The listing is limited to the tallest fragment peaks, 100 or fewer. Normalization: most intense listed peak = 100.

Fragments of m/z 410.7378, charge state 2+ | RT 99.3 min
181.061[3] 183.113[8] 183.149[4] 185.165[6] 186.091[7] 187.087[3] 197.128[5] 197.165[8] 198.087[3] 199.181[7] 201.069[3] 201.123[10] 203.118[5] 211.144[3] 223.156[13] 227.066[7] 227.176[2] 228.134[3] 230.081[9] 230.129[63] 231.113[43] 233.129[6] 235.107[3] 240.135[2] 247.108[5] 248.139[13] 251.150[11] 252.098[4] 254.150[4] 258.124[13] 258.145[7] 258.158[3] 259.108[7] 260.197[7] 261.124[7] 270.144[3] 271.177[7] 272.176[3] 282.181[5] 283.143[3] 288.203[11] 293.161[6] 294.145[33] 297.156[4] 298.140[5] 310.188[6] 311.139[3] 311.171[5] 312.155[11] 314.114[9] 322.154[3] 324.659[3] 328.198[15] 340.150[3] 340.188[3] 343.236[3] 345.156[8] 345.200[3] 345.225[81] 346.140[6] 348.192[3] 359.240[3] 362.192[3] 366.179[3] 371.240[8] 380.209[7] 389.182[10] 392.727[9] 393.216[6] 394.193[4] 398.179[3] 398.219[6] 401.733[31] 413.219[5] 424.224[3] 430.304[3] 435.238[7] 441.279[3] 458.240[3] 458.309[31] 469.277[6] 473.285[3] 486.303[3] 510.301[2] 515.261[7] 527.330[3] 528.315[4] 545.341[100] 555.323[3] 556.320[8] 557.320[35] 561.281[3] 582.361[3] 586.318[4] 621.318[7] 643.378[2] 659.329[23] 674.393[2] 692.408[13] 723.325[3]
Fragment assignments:
288.203  y2 +IR
345.225  y3 +G
458.309  y4 +L
545.341  y5 +S
692.408  y6 +F
271.177  y2-NH3
328.198  y3-NH3
441.279  y4-NH3
527.330  y5-H2O
528.315  y5-NH3
674.393  y6-H2O
258.124  b2-H2O
259.108  b2-NH3
345.156  b3-H2O
346.140  b3-NH3
458.240  b4-H2O
515.261  b5-H2O
248.139  a2
401.733  precursor-H2O++
240.135  SLG-H2O internal
258.145  SLG internal
348.192  FSL internal
Proposed peptides:
  QFSLGIR | 99%
From protein: Cell shape-determining protein MreB (mreB-1, Q8KEY5)
Species: Chlorobaculum tepidum
Neutral mass: 819.461 Da
Order not fixed by the main ion series: I6-R7

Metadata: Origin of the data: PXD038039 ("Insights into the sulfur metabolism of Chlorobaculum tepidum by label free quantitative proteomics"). Sample: Chlorobaculum tepidum TLS. Experimental condition: material: whole cell lysate; time: 20 hours post incubation. Cleavage enzyme: trypsin. How were the ions fragmented? By HCD.